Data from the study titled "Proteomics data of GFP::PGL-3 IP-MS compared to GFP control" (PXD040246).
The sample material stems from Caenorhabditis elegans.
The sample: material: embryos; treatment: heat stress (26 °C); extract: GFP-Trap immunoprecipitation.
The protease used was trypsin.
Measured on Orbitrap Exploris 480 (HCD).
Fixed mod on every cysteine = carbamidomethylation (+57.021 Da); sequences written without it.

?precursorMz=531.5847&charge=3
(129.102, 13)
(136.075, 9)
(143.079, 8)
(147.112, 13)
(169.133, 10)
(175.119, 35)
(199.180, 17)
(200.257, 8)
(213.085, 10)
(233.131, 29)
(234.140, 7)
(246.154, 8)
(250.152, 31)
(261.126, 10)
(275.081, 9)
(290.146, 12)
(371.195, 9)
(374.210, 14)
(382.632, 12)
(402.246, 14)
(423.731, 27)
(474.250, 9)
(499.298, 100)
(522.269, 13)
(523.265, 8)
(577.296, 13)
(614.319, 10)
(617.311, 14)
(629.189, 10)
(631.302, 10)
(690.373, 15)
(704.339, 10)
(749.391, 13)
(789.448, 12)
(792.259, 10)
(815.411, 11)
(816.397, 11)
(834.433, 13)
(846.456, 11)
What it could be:
1. M[+15.9949]ILEQM[+15.9949]SNDPGAVR (prob. 99%)
Modified residues: oxidation on M1 and oxidation on M6
Calculated mass: 1591.7334 Da
Precursor mass error: -0.7 ppm
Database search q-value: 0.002
Source protein: Stress-induced-phosphoprotein 1 (sti-1, O16259)
Labelled peaks:
y1 175.12
int DP 213.09
a2 233.13
y5^2+ 250.15
b2 261.13
int LEQ 371.20
b3 374.21
y4 402.25
y5 499.30
y6 614.32